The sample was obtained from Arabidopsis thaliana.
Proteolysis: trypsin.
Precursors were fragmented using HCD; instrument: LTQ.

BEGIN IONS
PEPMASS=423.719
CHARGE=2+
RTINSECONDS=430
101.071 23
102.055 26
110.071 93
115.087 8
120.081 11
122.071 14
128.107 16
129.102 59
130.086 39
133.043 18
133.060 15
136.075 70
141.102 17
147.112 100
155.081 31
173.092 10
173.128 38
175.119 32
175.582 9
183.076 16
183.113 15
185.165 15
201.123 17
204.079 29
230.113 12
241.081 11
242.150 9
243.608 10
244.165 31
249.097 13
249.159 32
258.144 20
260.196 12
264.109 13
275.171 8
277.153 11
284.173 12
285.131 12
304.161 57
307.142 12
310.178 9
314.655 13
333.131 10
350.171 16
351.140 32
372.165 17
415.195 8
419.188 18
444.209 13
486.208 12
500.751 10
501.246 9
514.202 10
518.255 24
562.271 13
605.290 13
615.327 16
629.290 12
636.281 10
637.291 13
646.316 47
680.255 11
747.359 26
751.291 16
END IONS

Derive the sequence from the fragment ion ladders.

Taking the precursor at m/z 423.719 with its charge of 2+, we get a neutral mass of 845.423 Da.

y series, C-terminal end first, starting from the mass of water plus a proton (19.018):
y1 175.119: +156.101 = R
y2 304.161: +129.042 = E
y3 419.188: +115.027 = D
y4 518.255: +99.067 = V
y5 646.316: +128.061 = Q
y6 747.359: +101.043 = T
End of the y ladder to MH+: 99.07 = V

The matched sequence, VTQVDER, has a theoretical mass of 845.424 Da.

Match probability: 0.99
Labelled peaks: 304.161 (y2), 646.316 (y5), 173.128 (a2), 175.119 (y1), 102.055 (imm(E)), 747.359 (y6), 518.255 (y4), 101.071 (imm(Q)), 419.188 (y3), 201.123 (b2), 183.113 (b2-H2O), 314.655 (y5-H2O^2+), 444.209 (internal-TQVD), 629.290 (y5-NH3)